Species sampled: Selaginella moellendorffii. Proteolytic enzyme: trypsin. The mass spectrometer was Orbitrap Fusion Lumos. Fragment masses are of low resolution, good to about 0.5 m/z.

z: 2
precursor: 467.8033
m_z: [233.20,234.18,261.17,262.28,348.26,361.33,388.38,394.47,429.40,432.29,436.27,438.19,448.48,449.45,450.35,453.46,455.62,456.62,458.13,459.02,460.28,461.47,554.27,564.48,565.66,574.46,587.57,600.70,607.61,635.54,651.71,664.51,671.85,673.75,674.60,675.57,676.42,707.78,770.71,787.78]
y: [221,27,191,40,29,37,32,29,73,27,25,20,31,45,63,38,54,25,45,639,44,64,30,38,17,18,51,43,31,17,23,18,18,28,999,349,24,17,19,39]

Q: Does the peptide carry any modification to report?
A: No modification to report.

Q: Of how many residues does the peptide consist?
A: 8 residues long.

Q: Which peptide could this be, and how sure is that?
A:
1. FLSILLTK, probability 95%

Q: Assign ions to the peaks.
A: 674.60 -> y6+, 459.02 -> precursor-H2O++, 675.57 -> y6+ isotope, 233.20 -> a2+, 261.17 -> b2+, 461.47 -> b4+, 587.57 -> y5+, 787.78 -> y7+, 361.33 -> y3+, 348.26 -> b3+, 574.46 -> b5+

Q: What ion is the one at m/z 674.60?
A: mz=674.60; ion=y6+; description=the last 6 residues (SILLTK), charge 1+

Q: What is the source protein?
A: CS domain-containing protein (SELMODRAFT_85440, D8R5J0), residues 78 to 85 (not unique: other genes encoding it, 1).